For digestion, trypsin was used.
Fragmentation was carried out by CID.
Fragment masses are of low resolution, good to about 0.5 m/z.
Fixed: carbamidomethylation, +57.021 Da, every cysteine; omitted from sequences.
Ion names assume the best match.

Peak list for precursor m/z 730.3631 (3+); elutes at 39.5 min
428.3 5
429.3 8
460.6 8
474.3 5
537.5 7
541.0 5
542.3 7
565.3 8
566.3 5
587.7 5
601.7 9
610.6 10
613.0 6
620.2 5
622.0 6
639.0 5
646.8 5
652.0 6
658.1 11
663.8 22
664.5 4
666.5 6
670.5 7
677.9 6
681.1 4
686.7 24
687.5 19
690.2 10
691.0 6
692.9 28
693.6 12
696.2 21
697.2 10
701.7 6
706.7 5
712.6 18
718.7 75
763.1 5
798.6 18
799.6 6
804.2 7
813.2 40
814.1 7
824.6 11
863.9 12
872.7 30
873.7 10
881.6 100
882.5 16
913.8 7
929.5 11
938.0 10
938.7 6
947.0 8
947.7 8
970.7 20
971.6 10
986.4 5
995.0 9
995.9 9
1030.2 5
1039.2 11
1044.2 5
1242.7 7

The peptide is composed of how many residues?
Residues: 20.

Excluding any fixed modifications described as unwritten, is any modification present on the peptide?
Yes. Mods: a heavy SILAC label on R20.

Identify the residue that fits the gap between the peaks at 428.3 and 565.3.
The peaks are 137.0 apart, matching histidine (H) with residue mass 137.1.

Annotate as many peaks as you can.
ion	m/z
b4	428.3
y3	429.3
y12³⁺	460.6
y4	542.3
b5	565.3
b12²⁺	610.6
y11²⁺	622.0
b13²⁺	639.0
b6	666.5
y5	670.5
y12²⁺	690.2
y19³⁺	692.9
b14²⁺	696.2
y13²⁺	718.7
y6	798.6
y6 13C	799.6
y15²⁺	813.2
b16²⁺	824.6
y16²⁺	881.6
y8	970.7
y8 13C	971.6
y18²⁺	995.0
y11	1242.7

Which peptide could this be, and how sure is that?
ISNIHTSGHGSQGDQQLMLR(+10.01) (99%)

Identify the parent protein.
Ribonuclease J 1 (rnj1, Q99V09), residues 360 to 379.

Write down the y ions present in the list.
y3, y4, y5, y6, y8, y11, y12, y13, y15, y16, y18 and y19.

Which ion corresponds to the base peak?
The peak at m/z 881.6 belongs to y16²⁺, i.e. the last 16 residues (HTSGHGSQGDQQLMLR), charge 2+.

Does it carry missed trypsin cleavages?
There are none.